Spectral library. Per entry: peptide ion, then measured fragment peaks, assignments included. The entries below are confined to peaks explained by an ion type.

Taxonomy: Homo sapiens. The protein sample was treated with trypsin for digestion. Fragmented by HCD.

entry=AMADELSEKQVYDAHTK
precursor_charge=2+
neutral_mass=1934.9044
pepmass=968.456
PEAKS
- (110.072 673) <immonium H>
- (129.102 518) <y1-H2O+>
- (147.113 170) <y1+>
- (175.091 379) <a2+>
- (203.085 546) <b2+>
- (209.105 330) <internal AH>
- (230.150 142) <y2-H2O+>
- (248.161 425) <y2+>
- (367.209 150) <y3-H2O+>
- (385.222 435) <y3+>
- (438.252 333) <y4-H2O+>
- (456.257 999) <y4+>
- (518.197 436) <b5+>
- (571.288 313) <y5+>
- (734.350 624) <y6+>
- (774.387 320) <y13++>
- (831.901 128) <y14++>
- (833.421 429) <y7+>
- (924.440 314) <y16-NH3++>
- (944.453 167) <y8-NH3+>
- (959.462 525) <precursor-H2O++>
- (961.478 338) <y8+>
- (975.453 130) <b9+>
- (1089.572 502) <y9+>
- (1103.519 170) <b10+>
- (1202.584 315) <b11+>
- (1218.622 140) <y10+>
- (1219.617 165) <y10+ 13C>
- (1305.647 849) <y11+>
- (1418.747 136) <y12+>
- (1480.660 425) <b13+>
$$$$
Certainty: confident